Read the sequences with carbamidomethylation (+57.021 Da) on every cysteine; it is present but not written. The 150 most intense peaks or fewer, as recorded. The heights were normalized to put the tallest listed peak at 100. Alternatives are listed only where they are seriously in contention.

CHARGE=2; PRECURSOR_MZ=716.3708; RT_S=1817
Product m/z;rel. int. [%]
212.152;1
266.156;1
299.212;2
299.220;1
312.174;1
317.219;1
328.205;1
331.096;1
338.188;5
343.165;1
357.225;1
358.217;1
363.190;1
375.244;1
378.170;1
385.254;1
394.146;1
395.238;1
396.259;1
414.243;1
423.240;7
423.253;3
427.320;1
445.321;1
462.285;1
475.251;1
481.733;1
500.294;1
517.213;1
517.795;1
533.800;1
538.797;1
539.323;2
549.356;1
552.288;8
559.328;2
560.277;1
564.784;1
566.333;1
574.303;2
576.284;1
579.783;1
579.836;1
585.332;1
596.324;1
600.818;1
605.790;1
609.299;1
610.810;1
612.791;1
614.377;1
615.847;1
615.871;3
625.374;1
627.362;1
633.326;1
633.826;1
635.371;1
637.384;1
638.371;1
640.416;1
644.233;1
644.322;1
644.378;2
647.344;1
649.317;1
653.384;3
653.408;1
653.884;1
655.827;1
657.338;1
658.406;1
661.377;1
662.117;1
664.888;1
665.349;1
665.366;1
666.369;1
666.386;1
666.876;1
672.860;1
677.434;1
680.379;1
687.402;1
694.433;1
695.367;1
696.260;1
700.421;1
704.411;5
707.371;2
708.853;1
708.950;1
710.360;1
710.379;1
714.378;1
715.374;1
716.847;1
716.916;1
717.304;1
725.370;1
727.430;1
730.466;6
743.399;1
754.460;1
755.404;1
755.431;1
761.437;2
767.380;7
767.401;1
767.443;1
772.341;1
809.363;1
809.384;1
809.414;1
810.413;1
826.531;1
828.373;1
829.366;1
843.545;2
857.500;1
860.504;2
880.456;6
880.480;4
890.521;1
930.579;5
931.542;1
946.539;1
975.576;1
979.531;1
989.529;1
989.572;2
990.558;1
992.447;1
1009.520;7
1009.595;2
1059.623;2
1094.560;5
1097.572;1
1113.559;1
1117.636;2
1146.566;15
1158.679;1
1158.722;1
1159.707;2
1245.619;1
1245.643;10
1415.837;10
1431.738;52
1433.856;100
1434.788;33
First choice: SVVHEIGSAVDYR
Estimated confidence: almost certain
Matched intensity: 31%
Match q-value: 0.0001
Measured neutral mass: 1430.727 Da
Peaks accounted for: 338.188 y2, 423.240 b4, 552.288 b5, 564.784 y10-H2O^2, 647.344 b6-H2O, 665.366 b6, 672.860 y12^2, 707.371 precursor-H2O^2, 710.360 y6, 767.380 y7, 809.414 b8, 810.413 b8 M+1, 880.456 b9, 979.531 b10, 1009.520 y9, 1094.560 b11, 1146.566 y10, 1245.643 y11, 1431.738 precursor

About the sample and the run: In terms of species, the sample is from Arabidopsis thaliana. Digestion enzyme: trypsin. Precursors were fragmented using CID; instrument: timsTOF Pro.